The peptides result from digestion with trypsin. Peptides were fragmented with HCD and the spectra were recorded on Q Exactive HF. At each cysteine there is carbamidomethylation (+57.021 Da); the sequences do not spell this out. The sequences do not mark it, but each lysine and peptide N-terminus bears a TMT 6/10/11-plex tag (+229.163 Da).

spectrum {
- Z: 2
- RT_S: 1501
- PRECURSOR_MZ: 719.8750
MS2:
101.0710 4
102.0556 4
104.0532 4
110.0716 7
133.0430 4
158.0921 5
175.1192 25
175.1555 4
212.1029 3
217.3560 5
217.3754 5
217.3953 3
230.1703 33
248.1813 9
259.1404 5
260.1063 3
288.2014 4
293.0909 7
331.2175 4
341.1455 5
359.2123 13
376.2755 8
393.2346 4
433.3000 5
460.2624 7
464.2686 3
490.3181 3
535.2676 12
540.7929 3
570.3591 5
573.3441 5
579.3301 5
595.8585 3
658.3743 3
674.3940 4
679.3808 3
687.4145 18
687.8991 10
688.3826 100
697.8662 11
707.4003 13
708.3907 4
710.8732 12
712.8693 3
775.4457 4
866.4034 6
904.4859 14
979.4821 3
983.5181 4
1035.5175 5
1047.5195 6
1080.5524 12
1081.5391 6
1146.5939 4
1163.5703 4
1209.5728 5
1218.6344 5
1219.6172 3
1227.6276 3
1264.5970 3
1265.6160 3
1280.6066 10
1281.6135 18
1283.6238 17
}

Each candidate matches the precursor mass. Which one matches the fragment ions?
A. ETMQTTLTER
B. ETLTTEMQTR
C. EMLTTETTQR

Option B, ETLTTEMQTR. Matched b and y fragment ions: 5 for A, 13 for B and 4 for C.

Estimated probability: 99%
Fragment ions:
mz,ion
101.07,Imm-Q
102.06,Imm-E
104.05,Imm-M
158.09,y1-NH3
175.12,y1
230.17,intact tag
259.14,y2-NH3
331.22,a1
359.21,b1
460.26,b2
535.27,y4
573.34,b3
674.39,b4
710.87,precursor-H2O^2
775.45,b5
866.40,y7
904.49,b6
979.48,y8
1035.52,b7
1080.55,y9
1163.57,b8